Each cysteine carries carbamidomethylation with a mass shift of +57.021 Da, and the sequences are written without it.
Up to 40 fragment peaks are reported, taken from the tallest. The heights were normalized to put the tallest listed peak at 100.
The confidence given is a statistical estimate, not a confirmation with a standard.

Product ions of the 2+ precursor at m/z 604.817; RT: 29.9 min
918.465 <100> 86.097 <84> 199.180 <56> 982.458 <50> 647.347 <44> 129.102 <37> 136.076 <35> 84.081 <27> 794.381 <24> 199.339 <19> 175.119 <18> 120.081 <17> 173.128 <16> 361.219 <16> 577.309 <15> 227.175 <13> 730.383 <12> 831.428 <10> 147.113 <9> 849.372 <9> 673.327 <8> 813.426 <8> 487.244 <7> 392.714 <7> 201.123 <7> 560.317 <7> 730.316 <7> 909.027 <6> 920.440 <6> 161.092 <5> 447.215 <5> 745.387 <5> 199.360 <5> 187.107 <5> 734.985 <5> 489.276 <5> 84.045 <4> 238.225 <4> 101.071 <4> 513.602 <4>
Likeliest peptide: LLSTM[Oxidation]SAQSVR, probability 0.99
PTMs: oxidation on M5; Molecular formula: C49H89N15O18S; Calculated monoisotopic mass: 1207.6231 Da; Explained intensity: 65%; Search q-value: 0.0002; Source protein: type I protein arginine methyltransferase (A0A5K4FBJ5); Taxon: Schistosoma mansoni; Observed mass: 1207.619 Da; Order not fixed by the main ion series: S3-T4, S9-V10
Annotated peaks: 84.045 Q-NH3 immonium | 86.097 L/I immonium | 101.071 Q immonium | 173.128 internal-LS-CO | 175.119 y_1 | 187.107 internal-SV | 199.180 a_2 | 201.123 internal-LS | 227.175 b_2 | 361.219 y_3 | 489.276 y_4 | 560.317 y_5 | 647.347 y_6 | 730.383 y_7-CH4SO | 794.381 y_7 | 831.428 y_8-CH4SO | 918.465 y_9-CH4SO | 982.458 y_9

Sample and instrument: This one is from Schistosoma mansoni. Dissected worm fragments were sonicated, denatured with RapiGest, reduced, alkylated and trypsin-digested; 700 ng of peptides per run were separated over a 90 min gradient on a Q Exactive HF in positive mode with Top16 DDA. The sample: material: esophageal fragment of adult worm; time: adult, 45 days after mouse infection. Peptides were produced with trypsin as the protease. MS used: Q Exactive HF.